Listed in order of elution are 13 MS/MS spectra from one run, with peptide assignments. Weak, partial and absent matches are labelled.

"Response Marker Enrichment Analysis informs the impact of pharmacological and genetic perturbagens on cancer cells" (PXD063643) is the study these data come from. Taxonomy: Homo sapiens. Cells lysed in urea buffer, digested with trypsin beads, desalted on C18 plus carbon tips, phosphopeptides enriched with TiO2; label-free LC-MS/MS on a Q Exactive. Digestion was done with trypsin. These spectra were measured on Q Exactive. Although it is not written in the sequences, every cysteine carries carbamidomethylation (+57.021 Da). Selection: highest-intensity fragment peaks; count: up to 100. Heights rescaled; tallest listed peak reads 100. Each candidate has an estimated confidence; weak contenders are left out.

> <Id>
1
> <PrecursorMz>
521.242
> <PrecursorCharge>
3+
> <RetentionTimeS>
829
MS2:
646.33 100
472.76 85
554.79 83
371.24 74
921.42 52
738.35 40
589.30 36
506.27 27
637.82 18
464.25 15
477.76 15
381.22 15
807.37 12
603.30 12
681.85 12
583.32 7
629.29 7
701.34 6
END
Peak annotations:
- y3 +PVR, 371.24
- y5 +PD, 583.32
- y9^2, 477.76
- y10^2 +G, 506.27
- y11^2 +P, 554.79
- y12-98^2, 589.30
- y12-18^2, 629.29
- y13-98^2, 646.33
- y14-98^2, 681.85
Match: TANS(ph)PGSGARPDPVR
Certainty: 99%
Cleavages seen: 5 of 14
Taxon: Homo sapiens
Observed mass: 1560.704 Da

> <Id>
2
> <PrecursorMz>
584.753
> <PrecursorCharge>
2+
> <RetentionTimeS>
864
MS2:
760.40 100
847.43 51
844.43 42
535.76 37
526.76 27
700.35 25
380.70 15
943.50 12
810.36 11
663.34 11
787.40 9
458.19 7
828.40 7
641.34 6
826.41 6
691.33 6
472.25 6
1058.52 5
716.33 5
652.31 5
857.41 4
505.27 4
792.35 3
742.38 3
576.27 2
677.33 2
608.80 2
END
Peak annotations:
- y5, 505.27
- y7 +AS, 663.34
- y8 +P, 760.40
- y8^2, 380.70
- y9 +S, 847.43
- y8-18, 742.38
- precursor-98^2, 535.76
Match: GS(ph)PSPASVSSGR
Certainty: 85%
Cleavages seen: 4 of 11
Taxon: Homo sapiens
Observed mass: 1167.491 Da

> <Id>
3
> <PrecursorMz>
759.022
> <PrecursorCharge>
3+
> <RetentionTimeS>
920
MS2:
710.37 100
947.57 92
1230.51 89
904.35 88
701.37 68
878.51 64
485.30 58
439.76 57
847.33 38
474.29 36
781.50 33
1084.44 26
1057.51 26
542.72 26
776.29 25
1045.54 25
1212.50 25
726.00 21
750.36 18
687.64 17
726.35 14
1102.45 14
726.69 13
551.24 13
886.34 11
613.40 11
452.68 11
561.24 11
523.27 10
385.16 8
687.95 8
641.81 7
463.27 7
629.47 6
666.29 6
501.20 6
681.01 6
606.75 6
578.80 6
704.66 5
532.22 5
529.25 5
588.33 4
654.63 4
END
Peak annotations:
- y4, 485.30
- y5 +K, 613.40
- y7 +PA, 781.50
- y9 +PS(ph), 1045.54
- y9^2, 523.27
- b4, 532.22
- b6 +ED, 776.29
- b7 +A, 847.33
- b8 +G, 904.35
- b8^2, 452.68
- b9^2 +P, 501.20
- b10 +T, 1102.45
- b11 +Q, 1230.51
- y9-98, 947.57
- y9-98^2, 474.29
- y10-17^2, 578.80
- b8-18, 886.34
- b10-18, 1084.44
- b10-18^2, 542.72
- b11-18, 1212.50
- b11-18^2, 606.75
- precursor-98^3, 726.35
- PS(ph)PAK internal, 561.24
Match: HHQEEDAGPTQPS(ph)PAKPQLK
Certainty: 99%
Cleavages seen: 10 of 19
Taxon: Homo sapiens
Observed mass: 2274.044 Da

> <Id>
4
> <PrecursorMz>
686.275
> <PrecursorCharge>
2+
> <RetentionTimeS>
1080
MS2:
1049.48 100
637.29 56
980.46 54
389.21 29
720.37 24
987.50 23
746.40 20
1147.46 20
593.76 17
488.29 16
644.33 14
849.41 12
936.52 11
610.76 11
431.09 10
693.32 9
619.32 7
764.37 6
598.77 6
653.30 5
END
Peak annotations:
- y4, 389.21
- y5 +V, 488.29
- y6 +M, 619.32
- y7 +T, 720.37
- y8 +E, 849.41
- y9 +M, 980.46
- y10 +S(ph), 1147.46
- y10-98, 1049.48
- y11-98^2, 593.76
- precursor-98^2, 637.29
Match: SHS(ph)METMVGGQK
Certainty: 98%
Cleavages seen: 7 of 11
Taxon: Homo sapiens
Observed mass: 1370.535 Da

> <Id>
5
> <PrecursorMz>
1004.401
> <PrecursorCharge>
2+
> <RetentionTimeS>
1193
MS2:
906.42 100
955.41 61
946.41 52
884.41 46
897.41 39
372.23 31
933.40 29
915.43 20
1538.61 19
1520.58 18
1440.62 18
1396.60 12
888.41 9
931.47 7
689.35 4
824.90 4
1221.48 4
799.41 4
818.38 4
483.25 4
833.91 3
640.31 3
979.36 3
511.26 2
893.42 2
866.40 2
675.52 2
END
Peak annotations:
- y3 +PQK, 372.23
- y6 +STE, 689.35
- y7 +E, 818.38
- y8 +I, 931.47
- y4-18, 483.25
- b5-98, 511.26
- b6-98, 640.31
- b9-98, 979.36
- b11-98, 1221.48
- b14-98, 1538.61
- precursor-98^2, 955.41
Match: S(ph)RPTSEGS(ph)DIESTEPQK
Certainty: 50%
Other possibilities: SRPTS(ph)EGS(ph)DIESTEPQK - 30%; SRPT(ph)SEGS(ph)DIESTEPQK - 10%
Positional isomers that this scan does not fully resolve.
Taxon: Homo sapiens
Observed mass: 2006.787 Da

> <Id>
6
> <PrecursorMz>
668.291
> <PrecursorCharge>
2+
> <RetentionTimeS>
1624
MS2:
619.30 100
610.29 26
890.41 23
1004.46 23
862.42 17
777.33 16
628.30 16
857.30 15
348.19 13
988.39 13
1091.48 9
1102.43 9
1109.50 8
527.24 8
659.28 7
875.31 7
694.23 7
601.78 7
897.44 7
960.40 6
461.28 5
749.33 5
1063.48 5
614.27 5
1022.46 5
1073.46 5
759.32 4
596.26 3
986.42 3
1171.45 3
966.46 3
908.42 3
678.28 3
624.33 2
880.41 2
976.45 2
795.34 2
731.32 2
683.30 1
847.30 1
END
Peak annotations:
- y5, 624.33
- y7 +WS, 897.44
- b6, 875.31
- b7 +I, 988.39
- b8 +N, 1102.43
- y7-17, 880.41
- b5-98, 614.27
- b5-18, 694.23
- b6-98, 777.33
- b6-18, 857.30
- b7-98, 890.41
- b8-98, 1004.46
- b9-98, 1091.48
- b9-18, 1171.45
- a7, 960.40
- precursor-98^2, 619.30
- precursor-18^2, 659.28
Match: RDS(ph)WSYINSK
Certainty: 99%
Cleavages seen: 5 of 9
Taxon: Homo sapiens
Observed mass: 1334.567 Da

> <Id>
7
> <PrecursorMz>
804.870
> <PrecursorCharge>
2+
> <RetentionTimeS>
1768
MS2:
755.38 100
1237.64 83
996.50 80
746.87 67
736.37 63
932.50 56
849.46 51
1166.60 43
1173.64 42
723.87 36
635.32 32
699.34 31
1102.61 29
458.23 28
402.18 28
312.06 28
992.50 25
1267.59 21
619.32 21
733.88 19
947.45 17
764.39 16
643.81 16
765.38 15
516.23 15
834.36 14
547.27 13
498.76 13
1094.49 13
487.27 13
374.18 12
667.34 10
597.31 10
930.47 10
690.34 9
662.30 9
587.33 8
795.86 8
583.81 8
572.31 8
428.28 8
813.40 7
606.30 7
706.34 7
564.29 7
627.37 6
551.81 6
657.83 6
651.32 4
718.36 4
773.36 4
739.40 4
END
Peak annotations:
- y7, 834.36
- y9 +M(ox)I, 1094.49
- b4, 402.18
- b6 +IM(ox), 662.30
- b9 +ITA, 947.45
- y5-98, 564.29
- y6-98, 635.32
- y7-98, 736.37
- y8-98, 849.46
- y9-98, 996.50
- y9-98^2, 498.76
- y11-98, 1166.60
- y11-98^2, 583.81
- y12-98, 1237.64
- y12-98^2, 619.32
- y13-98^2, 699.34
- b12-98, 1267.59
- precursor-18^2, 795.86
Match: LCAGIM(ox)ITAS(ph)HNPK
Certainty: 98%
Cleavages seen: 5 of 13
Taxon: Homo sapiens
Observed mass: 1607.725 Da

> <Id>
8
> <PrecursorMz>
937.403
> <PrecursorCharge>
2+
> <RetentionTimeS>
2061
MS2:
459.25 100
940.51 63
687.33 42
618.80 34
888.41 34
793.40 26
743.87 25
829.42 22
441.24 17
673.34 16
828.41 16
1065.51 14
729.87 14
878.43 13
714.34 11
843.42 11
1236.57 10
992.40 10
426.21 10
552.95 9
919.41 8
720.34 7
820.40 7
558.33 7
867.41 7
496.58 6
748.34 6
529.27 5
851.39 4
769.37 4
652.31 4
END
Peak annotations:
- y5, 459.25
- y6 +V, 558.33
- y10, 940.51
- y12 +DT(ph), 1236.57
- y5-18, 441.24
- precursor-98^2, 888.41
Match: NLATS(ph)ADT(ph)PPSTVPGTGK
Certainty: 30%
Other possibilities: NLAT(ph)SADT(ph)PPSTVPGTGK - 25%
Positional isomers that this scan does not fully resolve.
Observed mass: 1872.791 Da

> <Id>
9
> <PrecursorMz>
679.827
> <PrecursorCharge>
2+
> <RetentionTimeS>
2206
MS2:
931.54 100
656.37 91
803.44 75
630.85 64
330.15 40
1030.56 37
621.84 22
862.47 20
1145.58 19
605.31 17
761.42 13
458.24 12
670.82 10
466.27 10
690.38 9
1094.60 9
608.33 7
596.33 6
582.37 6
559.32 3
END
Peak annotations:
- y5, 559.32
- y6 +P, 656.37
- y7 +F, 803.44
- y8 +K, 931.54
- y8^2, 466.27
- y9 +Y, 1094.60
- y10^2 +P, 596.33
- b4-98, 458.24
- b5-98, 605.31
- precursor-98^2, 630.85
- precursor-18^2, 670.82
Match: S(ph)PYKFPSSPLR
Certainty: 99%
Cleavages seen: 6 of 10
Taxon: Homo sapiens
Observed mass: 1357.639 Da

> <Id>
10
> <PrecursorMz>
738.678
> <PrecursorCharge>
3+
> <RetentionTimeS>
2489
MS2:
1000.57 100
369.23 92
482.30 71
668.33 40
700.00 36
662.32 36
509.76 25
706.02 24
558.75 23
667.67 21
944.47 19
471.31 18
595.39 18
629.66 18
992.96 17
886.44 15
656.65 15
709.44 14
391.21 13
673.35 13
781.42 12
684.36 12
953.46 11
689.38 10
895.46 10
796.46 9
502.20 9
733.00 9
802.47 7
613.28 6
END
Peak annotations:
- y6, 689.38
- y7 +I, 802.47
- y9 +PT, 1000.57
- y17-98^2, 953.46
- b10-98^2, 558.75
- precursor-98^3, 706.02
- precursor-17^3, 733.00
Match: LPNNS(ph)SRPST(ph)PTINVLESK
Certainty: 15%
Other possibilities: LPNNSS(ph)RPST(ph)PTINVLESK - 15%; LPNNSSRPS(ph)T(ph)PTINVLESK - 10%; LPNNS(ph)SRPS(ph)TPTINVLESK - 5%
Positional isomers that this scan does not fully resolve.
Observed mass: 2213.012 Da

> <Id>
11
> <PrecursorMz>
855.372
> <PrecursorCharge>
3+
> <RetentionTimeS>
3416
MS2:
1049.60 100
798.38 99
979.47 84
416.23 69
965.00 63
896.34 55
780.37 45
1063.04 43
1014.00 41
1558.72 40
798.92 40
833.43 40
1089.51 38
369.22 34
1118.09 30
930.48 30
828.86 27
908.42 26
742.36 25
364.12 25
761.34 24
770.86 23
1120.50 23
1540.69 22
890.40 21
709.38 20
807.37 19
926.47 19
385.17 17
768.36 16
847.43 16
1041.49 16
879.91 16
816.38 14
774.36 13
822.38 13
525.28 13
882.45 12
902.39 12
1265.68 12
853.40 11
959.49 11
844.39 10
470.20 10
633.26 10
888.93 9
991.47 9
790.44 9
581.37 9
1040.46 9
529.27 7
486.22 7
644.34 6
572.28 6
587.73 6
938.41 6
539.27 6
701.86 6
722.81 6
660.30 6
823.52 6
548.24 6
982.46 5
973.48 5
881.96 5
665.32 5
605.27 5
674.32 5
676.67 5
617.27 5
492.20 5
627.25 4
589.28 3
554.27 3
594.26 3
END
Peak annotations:
- y4, 416.23
- y8, 896.34
- y10^2 +YK, 594.26
- y12^2 +WA, 722.81
- y14^2 +PD, 828.86
- y15^2 +F, 902.39
- b4, 385.17
- b5 +T, 486.22
- b8 +GFA, 761.34
- b9 +F, 908.42
- b11 +PD, 1120.50
- b14 +WAY, 1540.69
- b18^2, 991.47
- y6-98, 572.28
- y8-98, 798.38
- y9-98, 926.47
- y10-98, 1089.51
- y14-98, 1558.72
- y15-98^2, 853.40
- y16-98^2, 888.93
- y19-98^2, 1041.49
- b9-18, 890.40
- b18-18^2, 982.46
- PDWA internal, 470.20
- PDWAY internal, 633.26
Match: TPADTGFAFPDWAYKPESS(ph)PGSR
Certainty: 70%
Other possibilities: TPADTGFAFPDWAYKPES(ph)SPGSR - 30%
Positional isomers that this scan does not fully resolve.
Taxon: Homo sapiens
Observed mass: 2563.094 Da

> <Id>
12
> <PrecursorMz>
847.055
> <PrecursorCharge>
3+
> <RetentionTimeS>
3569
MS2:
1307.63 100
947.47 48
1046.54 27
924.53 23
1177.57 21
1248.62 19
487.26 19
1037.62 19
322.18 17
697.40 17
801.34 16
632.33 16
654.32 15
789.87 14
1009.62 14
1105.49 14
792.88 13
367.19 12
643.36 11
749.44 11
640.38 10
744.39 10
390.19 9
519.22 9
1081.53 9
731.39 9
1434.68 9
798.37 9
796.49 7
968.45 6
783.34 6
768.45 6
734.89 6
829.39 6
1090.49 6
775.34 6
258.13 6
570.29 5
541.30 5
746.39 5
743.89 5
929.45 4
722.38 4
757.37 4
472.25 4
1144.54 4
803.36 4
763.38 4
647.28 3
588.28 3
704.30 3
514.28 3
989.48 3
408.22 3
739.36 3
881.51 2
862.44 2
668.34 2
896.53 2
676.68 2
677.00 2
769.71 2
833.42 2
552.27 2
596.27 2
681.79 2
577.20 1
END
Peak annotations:
- y5, 632.33
- y6 +V, 731.39
- y8 +TD, 947.47
- y9 +V, 1046.54
- y10 +M, 1177.57
- y11 +A, 1248.62
- y13 +GE, 1434.68
- y7-17, 829.39
- PSS(ph)PQ internal, 577.20
Match: MVIQGPSS(ph)PQGEAMVTDVLEDQK
Certainty: 65%
Other possibilities: MVIQGPS(ph)SPQGEAMVTDVLEDQK - 25%
Positional isomers that this scan does not fully resolve.
Taxon: Homo sapiens
Observed mass: 2538.143 Da

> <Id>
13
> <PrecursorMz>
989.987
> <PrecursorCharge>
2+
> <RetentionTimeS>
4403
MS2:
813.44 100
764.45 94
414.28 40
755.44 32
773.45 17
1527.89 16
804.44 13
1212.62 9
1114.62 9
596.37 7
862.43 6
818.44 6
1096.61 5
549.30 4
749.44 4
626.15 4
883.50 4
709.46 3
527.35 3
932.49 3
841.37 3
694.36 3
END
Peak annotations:
- y4, 414.28
- y5 +L, 527.35
- y6 +S(ph), 694.36
- y6-98, 596.37
- y7-98, 709.46
Match: QQPPLGPSS(ph)SLLS(ph)LPGLK
Certainty: 20%
Other possibilities: QQPPLGPSSS(ph)LLS(ph)LPGLK - 20%; QQPPLGPS(ph)SSLLS(ph)LPGLK - 20%
Positional isomers that this scan does not fully resolve.
Observed mass: 1977.959 Da